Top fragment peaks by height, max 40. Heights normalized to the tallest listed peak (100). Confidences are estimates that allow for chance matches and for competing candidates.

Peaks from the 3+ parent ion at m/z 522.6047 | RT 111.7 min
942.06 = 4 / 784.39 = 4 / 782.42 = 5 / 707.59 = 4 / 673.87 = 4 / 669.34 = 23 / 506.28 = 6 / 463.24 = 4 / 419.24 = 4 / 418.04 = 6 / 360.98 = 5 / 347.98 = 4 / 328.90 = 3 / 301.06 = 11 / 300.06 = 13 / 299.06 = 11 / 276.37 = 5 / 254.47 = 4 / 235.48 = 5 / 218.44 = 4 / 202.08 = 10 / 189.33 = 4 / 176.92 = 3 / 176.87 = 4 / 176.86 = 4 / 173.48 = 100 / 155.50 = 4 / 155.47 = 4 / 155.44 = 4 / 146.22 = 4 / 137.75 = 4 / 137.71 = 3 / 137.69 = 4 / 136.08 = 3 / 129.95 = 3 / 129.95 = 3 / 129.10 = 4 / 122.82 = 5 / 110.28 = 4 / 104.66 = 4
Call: SNEPDKIIYSMIR (high, 90%)
Modified residues: none | Chemical formula: C68H112N18O22S | Species: Nitratidesulfovibrio vulgaris | Order taken from the database: S1-N2, E3-I7, M11-R13
Annotation: 136.08 (immonium Y), 202.08 (b_2), 419.24 (y_3), 506.28 (y_4), 669.34 (y_5), 782.42 (y_6), 784.39 (b_7)

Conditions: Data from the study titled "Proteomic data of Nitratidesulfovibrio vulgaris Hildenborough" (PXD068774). The sample was taken from Nitratidesulfovibrio vulgaris str. Hildenborough. Conditions of this sample: strain: Hildenborough DSM 644; material: whole cell pellet; treatment: no sulfamethoxazole; dose: 0 µM; medium: hydrogen, acetate, sulfate; time: day 31, late stationary phase; extract: tryptic digest of crude extract. Proteins were subjected to digestion with trypsin. Instrument: Orbitrap Fusion (fragmentation by HCD).